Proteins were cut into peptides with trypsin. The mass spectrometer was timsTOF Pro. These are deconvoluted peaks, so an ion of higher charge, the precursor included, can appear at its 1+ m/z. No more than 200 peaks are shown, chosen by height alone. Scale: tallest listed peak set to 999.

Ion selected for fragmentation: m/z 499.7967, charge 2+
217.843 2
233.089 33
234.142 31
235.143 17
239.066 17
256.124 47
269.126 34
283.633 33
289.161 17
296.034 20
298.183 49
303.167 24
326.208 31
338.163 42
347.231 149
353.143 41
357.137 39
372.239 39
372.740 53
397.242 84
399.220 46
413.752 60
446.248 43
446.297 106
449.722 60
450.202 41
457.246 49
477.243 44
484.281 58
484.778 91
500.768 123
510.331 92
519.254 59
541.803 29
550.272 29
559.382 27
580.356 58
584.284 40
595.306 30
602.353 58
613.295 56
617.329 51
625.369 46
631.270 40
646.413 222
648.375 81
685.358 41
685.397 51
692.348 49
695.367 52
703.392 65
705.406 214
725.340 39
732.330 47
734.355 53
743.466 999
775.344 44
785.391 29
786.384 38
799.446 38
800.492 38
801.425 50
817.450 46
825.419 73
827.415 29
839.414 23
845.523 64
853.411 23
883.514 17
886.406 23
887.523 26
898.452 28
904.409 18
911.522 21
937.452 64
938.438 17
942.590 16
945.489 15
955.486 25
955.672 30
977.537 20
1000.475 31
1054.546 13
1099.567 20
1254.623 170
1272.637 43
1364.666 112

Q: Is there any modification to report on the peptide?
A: None to report.

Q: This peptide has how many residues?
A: Peptide length = 10 residues.

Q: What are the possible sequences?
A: GPTPSLVLSK (near certain)

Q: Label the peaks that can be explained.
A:
234.14 y2
347.23 y3
446.30 y4
559.38 y5
646.41 y6
743.47 y7
372.24 y7++
256.12 b3
413.75 y8-H2O++
397.24 internal PSLV
510.33 internal PSLVL

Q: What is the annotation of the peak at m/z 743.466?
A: The peak at m/z 743.466 is assigned to y7, which represents the last 7 residues (PSLVLSK), charge 1+.

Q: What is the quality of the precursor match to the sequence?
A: The calculated m/z is 499.7977, so the error is -1.9 ppm.

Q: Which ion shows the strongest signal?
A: m/z 743.466 is assigned as y7, that is, the last 7 residues (PSLVLSK), charge 1+.